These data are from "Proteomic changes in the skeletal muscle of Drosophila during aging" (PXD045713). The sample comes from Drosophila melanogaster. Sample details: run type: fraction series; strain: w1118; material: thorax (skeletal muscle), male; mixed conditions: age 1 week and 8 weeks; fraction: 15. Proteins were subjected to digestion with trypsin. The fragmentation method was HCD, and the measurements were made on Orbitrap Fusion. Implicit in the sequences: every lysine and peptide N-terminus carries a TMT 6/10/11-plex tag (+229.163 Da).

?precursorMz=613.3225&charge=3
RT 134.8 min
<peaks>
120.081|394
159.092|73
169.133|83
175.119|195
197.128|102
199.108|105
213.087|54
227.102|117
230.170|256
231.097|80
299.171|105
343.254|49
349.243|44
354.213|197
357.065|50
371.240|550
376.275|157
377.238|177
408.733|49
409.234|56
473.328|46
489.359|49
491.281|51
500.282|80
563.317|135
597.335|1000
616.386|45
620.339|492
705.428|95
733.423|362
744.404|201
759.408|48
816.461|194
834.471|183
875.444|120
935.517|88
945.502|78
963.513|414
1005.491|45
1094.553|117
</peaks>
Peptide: FWGLTEMFPEPVR - 0.99
PTMs: only the fixed ones
Calculated mass: 1836.9436 Da
Precursor error: +1.1 ppm
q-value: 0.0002
Source protein: Mitochondrial import receptor subunit TOM22 homolog (mge, Q9VZL1)
Neutral mass: 1836.946 Da
Residues whose order the peaks leave open: P11-V12
Peak identities: y1 (175.119); y3 (371.240); y4 (500.282); y5 (597.335); y5++ (299.171); y6 (744.404); y7 (875.444); b1 (377.238); b2 (563.317); b3 (620.339); b4 (733.423); b5 (834.471); b6 (963.513); b7 (1094.553); y3-NH3 (354.213); b5-H2O (816.461); b6-H2O (945.502); a1 (349.243); a4 (705.428); a6 (935.517); int(PV-CO) (169.133); int(PV) (197.128); int(PE-CO) (199.108); int(TE-H2O) (213.087); int(PE) (227.102); int(TE) (231.097); imm(F) (120.081); imm(W) (159.092); cleaved tag (230.170)